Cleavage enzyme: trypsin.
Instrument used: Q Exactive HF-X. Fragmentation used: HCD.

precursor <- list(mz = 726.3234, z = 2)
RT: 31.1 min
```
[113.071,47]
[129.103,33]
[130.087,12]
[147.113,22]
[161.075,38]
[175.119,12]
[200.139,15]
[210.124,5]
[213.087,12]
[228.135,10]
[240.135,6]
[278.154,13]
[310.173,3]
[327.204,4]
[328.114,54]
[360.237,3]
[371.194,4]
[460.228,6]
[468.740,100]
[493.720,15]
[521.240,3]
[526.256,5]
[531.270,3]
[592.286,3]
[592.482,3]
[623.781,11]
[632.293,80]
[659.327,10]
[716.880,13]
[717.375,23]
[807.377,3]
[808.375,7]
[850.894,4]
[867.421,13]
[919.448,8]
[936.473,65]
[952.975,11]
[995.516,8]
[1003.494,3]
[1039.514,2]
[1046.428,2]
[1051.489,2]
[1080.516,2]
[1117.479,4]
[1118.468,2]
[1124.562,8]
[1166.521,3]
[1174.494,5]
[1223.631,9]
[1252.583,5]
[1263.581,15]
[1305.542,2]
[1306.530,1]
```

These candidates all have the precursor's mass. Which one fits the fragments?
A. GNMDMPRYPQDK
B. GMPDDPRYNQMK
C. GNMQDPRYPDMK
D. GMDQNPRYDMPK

B = GMPDDPRYNQMK. How many b and y ions does each candidate match? 2 for A, 11 for B, 4 for C and 4 for D.

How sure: 99%
What each peak is: y1-H2O = 129.10 | y1-NH3 = 130.09 | y1 = 147.11 | a2 = 161.08 | internal PD = 213.09 | y2 = 278.15 | internal PDD = 328.11 | y7-NH3++ = 460.23 | y7++ = 468.74 | y8++ = 526.26 | internal PRYN = 531.27 | y10-NH3++ = 623.78 | y10++ = 632.29 | internal PRYNQ = 659.33 | y7-NH3 = 919.45 | y7 = 936.47 | b9 = 1046.43 | y9 = 1166.52 | b10 = 1174.49 | y10 = 1263.58 | b11 = 1305.54